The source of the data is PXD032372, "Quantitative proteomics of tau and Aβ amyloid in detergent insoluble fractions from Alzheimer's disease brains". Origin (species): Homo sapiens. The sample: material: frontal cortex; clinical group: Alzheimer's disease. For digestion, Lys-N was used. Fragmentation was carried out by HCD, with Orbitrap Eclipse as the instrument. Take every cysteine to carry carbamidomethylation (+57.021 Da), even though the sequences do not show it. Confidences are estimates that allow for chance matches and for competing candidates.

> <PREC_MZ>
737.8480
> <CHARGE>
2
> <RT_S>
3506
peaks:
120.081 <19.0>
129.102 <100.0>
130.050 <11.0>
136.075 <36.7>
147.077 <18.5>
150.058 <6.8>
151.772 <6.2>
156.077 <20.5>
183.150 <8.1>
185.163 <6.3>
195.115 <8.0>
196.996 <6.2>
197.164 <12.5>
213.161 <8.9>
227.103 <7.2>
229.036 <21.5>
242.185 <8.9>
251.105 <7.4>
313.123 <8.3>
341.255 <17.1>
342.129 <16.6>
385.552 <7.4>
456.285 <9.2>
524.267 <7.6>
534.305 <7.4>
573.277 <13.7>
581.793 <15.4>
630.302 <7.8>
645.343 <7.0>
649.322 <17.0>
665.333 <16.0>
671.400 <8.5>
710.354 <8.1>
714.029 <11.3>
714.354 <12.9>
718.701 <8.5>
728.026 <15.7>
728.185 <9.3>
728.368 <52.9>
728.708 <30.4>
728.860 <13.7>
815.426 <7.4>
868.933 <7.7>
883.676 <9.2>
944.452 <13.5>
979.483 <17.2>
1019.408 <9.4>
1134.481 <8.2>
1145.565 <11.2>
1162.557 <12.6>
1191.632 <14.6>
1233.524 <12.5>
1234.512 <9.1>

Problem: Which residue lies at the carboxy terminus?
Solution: Methionine (M).

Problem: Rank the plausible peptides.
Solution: KLVDSKNFDDYM (very strong, 99%)

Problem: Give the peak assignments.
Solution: 120.08 Imm-F, 136.08 Imm-Y, 150.06 y1, 242.19 b2, 313.12 y2, 341.26 b3, 456.29 b4, 524.27 b9++, 573.28 b10-NH3++, 581.79 b10++, 671.40 b6, 1019.41 y8, 1145.57 b10-NH3, 1162.56 b10, 1233.52 y10

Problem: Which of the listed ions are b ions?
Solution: b2, b3, b4, b6, b9 and b10.